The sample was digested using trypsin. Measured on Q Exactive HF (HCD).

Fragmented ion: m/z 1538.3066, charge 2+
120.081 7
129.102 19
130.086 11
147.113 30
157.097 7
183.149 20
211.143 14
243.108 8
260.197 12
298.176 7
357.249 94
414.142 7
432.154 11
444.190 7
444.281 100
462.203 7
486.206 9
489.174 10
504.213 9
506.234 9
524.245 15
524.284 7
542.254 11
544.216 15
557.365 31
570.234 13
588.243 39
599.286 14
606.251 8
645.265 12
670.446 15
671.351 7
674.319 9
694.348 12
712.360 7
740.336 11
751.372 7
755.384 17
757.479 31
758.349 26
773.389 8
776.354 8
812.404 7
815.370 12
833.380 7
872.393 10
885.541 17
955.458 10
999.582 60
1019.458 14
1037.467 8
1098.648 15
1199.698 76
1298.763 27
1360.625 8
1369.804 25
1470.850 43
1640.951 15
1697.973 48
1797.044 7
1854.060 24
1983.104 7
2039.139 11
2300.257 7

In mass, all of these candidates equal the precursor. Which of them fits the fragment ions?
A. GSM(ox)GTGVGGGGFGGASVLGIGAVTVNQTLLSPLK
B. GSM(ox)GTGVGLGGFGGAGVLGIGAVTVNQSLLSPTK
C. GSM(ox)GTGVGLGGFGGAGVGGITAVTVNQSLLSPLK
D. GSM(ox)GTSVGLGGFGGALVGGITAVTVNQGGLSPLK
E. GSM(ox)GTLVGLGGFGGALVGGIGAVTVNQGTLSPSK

Option C.

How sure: 0.99
Peak assignments: immonium F = 120.08; y1-H2O+ = 129.10; y1-NH3+ = 130.09; y1+ = 147.11; int GV = 157.10; int PL-CO = 183.15; int PL = 211.14; int NQ = 243.11; y2+ = 260.20; int LSP = 298.18; y3+ = 357.25; b5-H2O+ = 432.15; y4+ = 444.28; b6-H2O+ = 489.17; b7-CH4SO+ = 542.25; y5+ = 557.37; b7-H2O+ = 588.24; b7+ = 606.25; b8-H2O+ = 645.27; y6+ = 670.45; b9-CH4SO+ = 712.36; y7+ = 757.48; b9-H2O+ = 758.35; b9+ = 776.35; b10-H2O+ = 815.37; b10+ = 833.38; b11-H2O+ = 872.39; y8+ = 885.54; y9+ = 999.58; b12-H2O+ = 1019.46; b12+ = 1037.47; y10+ = 1098.65; y11+ = 1199.70; y12+ = 1298.76; b17-H2O+ = 1360.63; y13+ = 1369.80; y14+ = 1470.85; y16+ = 1640.95; y17+ = 1697.97; y18+ = 1797.04; y19+ = 1854.06; y22+ = 2039.14; y25+ = 2300.26